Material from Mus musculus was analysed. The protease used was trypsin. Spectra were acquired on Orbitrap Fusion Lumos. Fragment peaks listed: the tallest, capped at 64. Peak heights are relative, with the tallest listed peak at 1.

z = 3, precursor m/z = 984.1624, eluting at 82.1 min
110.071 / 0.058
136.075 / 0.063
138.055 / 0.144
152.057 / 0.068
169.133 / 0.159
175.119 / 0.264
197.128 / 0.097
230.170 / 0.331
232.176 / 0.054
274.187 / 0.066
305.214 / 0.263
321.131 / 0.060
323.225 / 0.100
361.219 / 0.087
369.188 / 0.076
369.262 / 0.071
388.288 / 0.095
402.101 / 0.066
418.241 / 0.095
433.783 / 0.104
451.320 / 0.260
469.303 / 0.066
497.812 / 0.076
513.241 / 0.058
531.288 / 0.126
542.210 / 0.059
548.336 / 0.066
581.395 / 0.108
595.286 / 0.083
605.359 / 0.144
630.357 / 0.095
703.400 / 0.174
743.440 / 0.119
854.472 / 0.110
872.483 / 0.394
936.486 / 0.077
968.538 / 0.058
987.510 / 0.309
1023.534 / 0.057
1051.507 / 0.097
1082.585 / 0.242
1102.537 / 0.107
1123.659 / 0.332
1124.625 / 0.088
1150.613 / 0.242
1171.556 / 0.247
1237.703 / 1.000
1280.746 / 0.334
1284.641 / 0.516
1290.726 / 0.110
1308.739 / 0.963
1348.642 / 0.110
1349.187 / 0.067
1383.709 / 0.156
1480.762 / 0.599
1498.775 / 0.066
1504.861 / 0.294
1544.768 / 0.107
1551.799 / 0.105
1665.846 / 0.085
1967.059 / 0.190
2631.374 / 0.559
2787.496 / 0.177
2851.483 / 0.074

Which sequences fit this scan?
(tmtpro)-K(tmtpro)EAGENAPVLS(ph)DDELVSM(ox)SVR, very high, 99%

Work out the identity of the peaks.
175.119: y1; 274.187: y2; 305.214: whole tag; 361.219: y3; 369.262: b1 2+; 433.783: b2 2+; 469.303: b3 2+; 497.812: b4 2+; 531.288: y5-CH4SO; 595.286: y5; 630.357: y6-CH4SO; 703.400: b8 2+; 743.440: y7-CH4SO; 872.483: y8-CH4SO; 936.486: y8; 987.510: y9-CH4SO; 1023.534: b14-H3PO4 2+; 1051.507: y9; 1102.537: y10-CH4SO; 1123.659: b5; 1237.703: b6; 1280.746: a7; 1290.726: b7-H2O; 1308.739: b7; 1348.642: y12-H3PO4; 1504.861: b9; 1544.768: y14-H3PO4

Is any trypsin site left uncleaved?
Missed cleavages: 1; C-terminal to K1.

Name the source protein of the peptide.
Transcription factor MafK (Mafk, Q61827), residues 15 to 35.

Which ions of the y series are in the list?
y1, y2, y3, y5, y8 and y9.

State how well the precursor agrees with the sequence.
Calc. m/z 984.1623, error +0.1 ppm.